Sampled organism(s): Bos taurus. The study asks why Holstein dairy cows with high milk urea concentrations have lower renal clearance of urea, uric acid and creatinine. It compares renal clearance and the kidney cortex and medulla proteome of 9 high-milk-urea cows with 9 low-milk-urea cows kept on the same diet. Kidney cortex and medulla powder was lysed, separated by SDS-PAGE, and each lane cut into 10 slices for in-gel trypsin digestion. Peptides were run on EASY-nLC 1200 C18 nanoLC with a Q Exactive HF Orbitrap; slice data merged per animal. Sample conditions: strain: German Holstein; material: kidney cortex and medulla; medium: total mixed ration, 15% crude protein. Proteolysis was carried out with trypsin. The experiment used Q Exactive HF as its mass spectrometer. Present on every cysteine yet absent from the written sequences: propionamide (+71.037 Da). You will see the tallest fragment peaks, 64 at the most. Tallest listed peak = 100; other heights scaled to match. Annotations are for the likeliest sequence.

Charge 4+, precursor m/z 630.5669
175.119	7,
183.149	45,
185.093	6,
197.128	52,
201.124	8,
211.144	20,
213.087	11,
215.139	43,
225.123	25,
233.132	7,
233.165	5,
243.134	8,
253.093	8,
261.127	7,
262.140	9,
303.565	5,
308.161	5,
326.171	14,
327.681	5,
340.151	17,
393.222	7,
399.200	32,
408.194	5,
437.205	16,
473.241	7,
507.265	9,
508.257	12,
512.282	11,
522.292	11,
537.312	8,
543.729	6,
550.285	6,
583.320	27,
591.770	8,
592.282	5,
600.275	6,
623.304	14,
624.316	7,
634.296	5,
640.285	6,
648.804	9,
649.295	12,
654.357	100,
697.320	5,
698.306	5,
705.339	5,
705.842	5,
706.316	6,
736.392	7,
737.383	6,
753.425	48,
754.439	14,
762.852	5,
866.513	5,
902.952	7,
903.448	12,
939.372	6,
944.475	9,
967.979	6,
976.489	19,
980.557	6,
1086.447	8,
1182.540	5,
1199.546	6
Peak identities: y2 = 262.140, y3 = 399.200, y4 = 512.282, y5 = 583.320, y6 = 654.357, y6++ = 327.681, y7 = 753.425, y8 = 866.513, y9 = 980.557, y16++ = 902.952, y17++ = 976.489, b2 = 243.134, b12++ = 705.842, y7-NH3 = 736.392, y17-NH3++ = 967.979, b2-H2O = 225.123, b3-H2O = 340.151, b4-H2O = 437.205, b5-H2O = 550.285, b11-H2O++ = 623.304, b12-NH3++ = 697.320, a2 = 215.139, int PI-CO = 183.149, int DP-CO = 185.093, int PI = 211.144, int DP = 213.087, int HD = 253.093, int IDP = 326.171, int AAIH = 393.222, int DPIF = 473.241, y16++ iso1 = 903.448
Proposed peptides:
  EIDPIFGTM[Oxidation]KDFENLVAAIHDK, 99%
Precursor error: -1.1 ppm; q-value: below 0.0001; Species: Bos taurus; Neutral mass: 2518.238 Da; Residues whose order the peaks leave open: E1-I2, D3-I5, G7-F12, D21-K22